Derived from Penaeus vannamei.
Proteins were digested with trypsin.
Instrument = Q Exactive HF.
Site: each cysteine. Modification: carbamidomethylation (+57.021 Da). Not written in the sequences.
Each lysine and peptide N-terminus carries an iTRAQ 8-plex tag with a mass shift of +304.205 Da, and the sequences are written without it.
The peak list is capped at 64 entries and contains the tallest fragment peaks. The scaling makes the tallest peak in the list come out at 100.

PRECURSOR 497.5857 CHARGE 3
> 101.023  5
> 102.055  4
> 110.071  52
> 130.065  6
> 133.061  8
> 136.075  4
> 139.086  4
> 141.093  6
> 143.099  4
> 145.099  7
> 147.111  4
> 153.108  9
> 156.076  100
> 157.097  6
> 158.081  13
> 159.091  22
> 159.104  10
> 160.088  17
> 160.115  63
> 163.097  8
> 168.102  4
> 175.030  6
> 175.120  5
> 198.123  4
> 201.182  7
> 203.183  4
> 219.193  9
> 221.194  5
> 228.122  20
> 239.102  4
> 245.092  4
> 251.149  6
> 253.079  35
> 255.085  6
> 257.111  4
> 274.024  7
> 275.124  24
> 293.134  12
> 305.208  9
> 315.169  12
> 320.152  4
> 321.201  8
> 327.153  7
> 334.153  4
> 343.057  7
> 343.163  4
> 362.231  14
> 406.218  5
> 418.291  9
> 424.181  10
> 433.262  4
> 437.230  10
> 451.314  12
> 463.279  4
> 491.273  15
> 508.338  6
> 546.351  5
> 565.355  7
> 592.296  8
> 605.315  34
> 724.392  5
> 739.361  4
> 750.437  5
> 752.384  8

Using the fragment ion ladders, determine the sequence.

A neutral mass of 1489.735 Da follows from the precursor at m/z 497.5857 with charge 3+.

y series, read from the C-terminus, starting from water plus a proton (19.018):
y1 156.076: +137.058 = H
y2 293.134: +137.058 = H
y3 406.218: +113.084 = L/I
y4 592.296: +186.078 = W
y5 739.361: +147.065 = F
Remainder from the last y ion to MH+: 751.38 = a stretch that the mass alone does not identify

b series, N-terminal end first, starting from the mass of a proton (1.007):
b1 362.231: +361.224 = G with the terminal +304.21
b2 491.273: +129.042 = E
b3 605.315: +114.042 = N
b4 752.384: +147.069 = F

Sequence matched: GENFFWIHH (theoretical mass 1489.741 Da). The mass differences alone cannot distinguish L from I.

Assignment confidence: 0.99
Peak labels: 156.08 = y1, 293.13 = y2, 406.22 = y3, 592.30 = y4, 739.36 = y5, 362.23 = b1, 491.27 = b2, 605.32 = b3, 752.38 = b4, 275.12 = y2-H2O, 463.28 = a2, 724.39 = a4, 437.23 = internal WIH, 102.06 = imm. E, 110.07 = imm. H, 159.09 = imm. W